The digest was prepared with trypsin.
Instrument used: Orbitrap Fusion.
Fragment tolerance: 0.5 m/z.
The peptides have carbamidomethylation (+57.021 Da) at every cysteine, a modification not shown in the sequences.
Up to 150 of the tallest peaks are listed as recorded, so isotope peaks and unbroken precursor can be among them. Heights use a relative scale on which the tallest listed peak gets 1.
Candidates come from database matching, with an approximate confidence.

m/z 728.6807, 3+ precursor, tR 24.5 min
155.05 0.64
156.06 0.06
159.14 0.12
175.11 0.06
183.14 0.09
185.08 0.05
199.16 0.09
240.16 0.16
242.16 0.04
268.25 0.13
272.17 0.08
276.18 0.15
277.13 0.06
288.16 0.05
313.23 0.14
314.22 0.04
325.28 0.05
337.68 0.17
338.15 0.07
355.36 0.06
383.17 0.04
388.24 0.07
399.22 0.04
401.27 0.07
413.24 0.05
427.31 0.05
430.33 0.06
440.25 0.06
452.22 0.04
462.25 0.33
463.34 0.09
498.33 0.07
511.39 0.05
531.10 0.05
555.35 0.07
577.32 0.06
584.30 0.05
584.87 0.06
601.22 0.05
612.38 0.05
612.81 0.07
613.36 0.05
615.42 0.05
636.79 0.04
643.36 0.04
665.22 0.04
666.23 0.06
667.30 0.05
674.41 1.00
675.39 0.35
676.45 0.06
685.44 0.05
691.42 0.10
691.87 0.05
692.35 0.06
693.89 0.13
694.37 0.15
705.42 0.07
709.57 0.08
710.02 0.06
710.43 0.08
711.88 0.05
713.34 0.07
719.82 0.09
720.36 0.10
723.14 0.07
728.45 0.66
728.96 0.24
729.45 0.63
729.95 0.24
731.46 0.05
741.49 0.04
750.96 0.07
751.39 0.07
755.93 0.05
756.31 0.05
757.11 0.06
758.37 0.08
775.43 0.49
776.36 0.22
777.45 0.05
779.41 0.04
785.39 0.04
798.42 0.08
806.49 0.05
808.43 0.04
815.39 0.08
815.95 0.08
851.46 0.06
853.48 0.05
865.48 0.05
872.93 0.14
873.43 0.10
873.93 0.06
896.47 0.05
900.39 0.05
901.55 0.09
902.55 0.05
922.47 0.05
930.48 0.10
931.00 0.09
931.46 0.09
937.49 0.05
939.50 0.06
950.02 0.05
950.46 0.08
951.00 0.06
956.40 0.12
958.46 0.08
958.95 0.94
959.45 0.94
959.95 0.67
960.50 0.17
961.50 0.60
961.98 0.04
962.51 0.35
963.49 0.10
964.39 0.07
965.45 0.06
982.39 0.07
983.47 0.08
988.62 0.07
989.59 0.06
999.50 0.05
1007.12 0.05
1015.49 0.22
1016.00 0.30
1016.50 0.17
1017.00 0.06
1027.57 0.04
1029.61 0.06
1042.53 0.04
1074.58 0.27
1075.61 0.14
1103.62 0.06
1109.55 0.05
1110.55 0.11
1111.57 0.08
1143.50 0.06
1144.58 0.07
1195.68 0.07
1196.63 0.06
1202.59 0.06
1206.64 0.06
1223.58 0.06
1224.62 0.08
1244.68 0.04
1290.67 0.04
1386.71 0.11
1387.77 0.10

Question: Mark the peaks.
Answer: 175.11 y1 +R, 276.18 y2 +T, 462.25 y4 +GE, 577.32 y5 +D, 674.41 y6 +P, 337.68 y6^2, 775.43 y7 +T, 961.50 y8 +W, 1074.58 y9 +I, 1202.59 y10 +K, 1386.71 y12 +PS, 693.89 y12^2, 750.96 y13^2 +N, 815.39 y14^2 +E, 872.93 y15^2 +D, 930.48 y16^2 +D, 958.95 y17^2 +G, 1015.49 y18^2 +I, 155.05 b2 +GP, 268.25 b3 +I, 325.28 b4 +G, 440.25 b5 +D, 555.35 b6 +D, 798.42 b8 +EN, 982.39 b10 +PS, 1110.55 b11 +K, 1223.58 b12 +I, 612.38 b12^2, 705.42 b13^2 +W, 755.93 b14^2 +T, 240.16 a3, 159.14 imm. W, 463.34 y4 M+1, 675.39 y6 M+1, 776.36 y7 M+1, 1075.61 y9 M+1, 1111.57 b11 M+1, 1387.77 y12 M+1

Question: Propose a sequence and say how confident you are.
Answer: GPIGDDENPSKIWTPDGETR
Certainty: 0.99
Alternatives: -

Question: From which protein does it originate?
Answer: Blue (Type 1) copper domain protein (Nmar_1102, A9A4M0), residues 126 to 145.

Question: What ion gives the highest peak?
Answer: mz=674.41; ion=y6; description=the last 6 residues (PDGETR), charge 1+

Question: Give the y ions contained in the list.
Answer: y1, y2, y4, y5, y6, y7, y8, y9, y10, y12, y13, y14, y15, y16, y17 and y18.